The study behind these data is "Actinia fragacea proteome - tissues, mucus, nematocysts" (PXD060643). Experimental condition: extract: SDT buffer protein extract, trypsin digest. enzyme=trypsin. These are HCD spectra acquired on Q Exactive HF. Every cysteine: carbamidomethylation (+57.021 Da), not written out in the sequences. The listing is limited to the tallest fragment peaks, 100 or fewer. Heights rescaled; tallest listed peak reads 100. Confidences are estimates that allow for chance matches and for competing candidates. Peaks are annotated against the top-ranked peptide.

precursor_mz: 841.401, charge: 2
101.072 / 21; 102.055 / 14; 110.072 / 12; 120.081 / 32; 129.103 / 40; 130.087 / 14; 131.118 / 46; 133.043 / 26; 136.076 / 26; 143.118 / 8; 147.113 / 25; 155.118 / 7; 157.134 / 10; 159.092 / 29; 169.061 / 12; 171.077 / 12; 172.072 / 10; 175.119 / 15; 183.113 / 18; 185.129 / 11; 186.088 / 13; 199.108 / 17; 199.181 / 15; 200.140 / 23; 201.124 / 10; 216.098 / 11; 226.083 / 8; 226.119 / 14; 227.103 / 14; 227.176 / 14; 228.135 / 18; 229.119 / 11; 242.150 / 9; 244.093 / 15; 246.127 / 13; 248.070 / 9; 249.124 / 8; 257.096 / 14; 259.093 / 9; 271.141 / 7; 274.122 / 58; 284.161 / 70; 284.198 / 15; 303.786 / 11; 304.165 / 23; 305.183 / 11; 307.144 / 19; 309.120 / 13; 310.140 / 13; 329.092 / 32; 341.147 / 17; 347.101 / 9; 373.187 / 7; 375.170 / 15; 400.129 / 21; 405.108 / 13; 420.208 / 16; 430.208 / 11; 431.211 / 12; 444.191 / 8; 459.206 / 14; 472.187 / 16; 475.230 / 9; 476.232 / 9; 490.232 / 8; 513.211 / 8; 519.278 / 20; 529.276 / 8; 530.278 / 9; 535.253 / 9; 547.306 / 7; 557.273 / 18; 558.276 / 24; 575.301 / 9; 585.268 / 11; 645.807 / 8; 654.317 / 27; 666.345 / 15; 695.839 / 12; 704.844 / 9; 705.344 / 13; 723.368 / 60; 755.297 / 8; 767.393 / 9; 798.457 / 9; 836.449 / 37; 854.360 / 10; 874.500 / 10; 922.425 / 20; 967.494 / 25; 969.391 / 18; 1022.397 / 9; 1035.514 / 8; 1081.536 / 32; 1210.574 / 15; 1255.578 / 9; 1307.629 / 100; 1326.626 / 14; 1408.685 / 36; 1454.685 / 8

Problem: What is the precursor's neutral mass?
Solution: The neutral mass is 1680.787 Da, from (m/z − 1.00728) × 2.

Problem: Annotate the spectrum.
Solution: 147.113: y1 +K, 305.183: y3 +SA, 420.208: y4 +D, 519.278: y5 +V, 666.345: y6 +F, 723.368: y7 +G, 836.449: y8 +I, 967.494: y9 +M, 1081.536: y10 +N, 1210.574: y11 +E, 1307.629: y12 +P, 654.317: y12(2+), 1408.685: y13 +T, 704.844: y13(2+), 274.122: b2 +LC, 375.170: b3 +T, 129.103: y1-H2O, 130.087: y1-NH3, 200.140: y2-H2O, 201.124: y2-NH3, 645.807: y12-NH3(2+), 695.839: y13-H2O(2+), 246.127: a2, 304.165: int GFV, 341.147: int PEN, 472.187: int PENM, 585.268: int PENMI, 102.055: imm. E, 120.081: imm. F, 133.043: imm. C(cam), 705.344: y13(2+)+i

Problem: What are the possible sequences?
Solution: LCTPENMIGFVDSAK [very high]

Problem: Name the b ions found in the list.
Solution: b2 and b3.

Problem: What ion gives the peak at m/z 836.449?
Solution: The signal at m/z 836.449 is annotated y8: the last 8 residues (IGFVDSAK), charge 1+.

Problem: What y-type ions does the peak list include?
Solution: y1, y3, y4, y5, y6, y7, y8, y9, y10, y11, y12 and y13.